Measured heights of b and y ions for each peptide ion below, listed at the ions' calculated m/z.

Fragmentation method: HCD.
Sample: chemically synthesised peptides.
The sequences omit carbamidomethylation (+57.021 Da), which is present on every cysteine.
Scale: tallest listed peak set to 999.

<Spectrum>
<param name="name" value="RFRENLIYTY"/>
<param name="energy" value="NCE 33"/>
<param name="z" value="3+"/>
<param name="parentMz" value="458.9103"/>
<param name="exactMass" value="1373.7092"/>
<productMz>182.081 283.129 295.164 304.177 352.185 408.727 446.192 460.278 465.269 546.801 589.320 597.325 703.363 816.448 929.532 1092.595</productMz>
<intensity>769 140 60 10 210 549 10 10 999 839 60 150 10 60 80 20</intensity>
<assignment>"y1" "y2" "b4^2" "b2" "b5^2" "b6^2" "y3" "b3" "b7^2" "b8^2" "b4" "b9^2" "b5" "b6" "b7" "b8"</assignment>
</Spectrum>

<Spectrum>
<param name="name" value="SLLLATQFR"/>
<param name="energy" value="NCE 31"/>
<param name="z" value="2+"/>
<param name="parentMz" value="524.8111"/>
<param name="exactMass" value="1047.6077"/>
<productMz>175.119 201.123 314.207 322.187 424.753 427.292 450.246 551.294 622.331 735.415 848.499</productMz>
<intensity>40 659 400 50 20 40 70 310 999 829 509</intensity>
<assignment>"y1" "b2" "b3" "y2" "y7^2" "b4" "y3" "y4" "y5" "y6" "y7"</assignment>
</Spectrum>

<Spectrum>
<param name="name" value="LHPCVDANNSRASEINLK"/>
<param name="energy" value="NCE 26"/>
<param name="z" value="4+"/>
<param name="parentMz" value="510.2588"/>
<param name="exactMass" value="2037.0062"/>
<productMz>147.113 251.150 254.620 260.197 304.155 361.668 374.240 397.187 415.890 454.208 465.772 487.324 508.234 511.230 566.309 596.628 607.302 616.366 623.331 642.315 658.849 716.363 722.329 765.897 793.366 845.912 907.409</productMz>
<intensity>90 410 60 70 50 230 60 50 30 10 40 100 629 10 759 120 210 40 909 30 799 999 290 50 100 30 30</intensity>
<assignment>"y1" "b2" "b4^2" "y2" "b5^2" "b6^2" "y3" "b7^2" "y11^3" "b8^2" "y8^2" "y4" "b4" "b9^2" "y10^2" "y16^3" "b5" "y5" "y11^2" "y17^3" "y12^2" "y13^2" "b6" "y14^2" "b7" "y15^2" "b8"</assignment>
</Spectrum>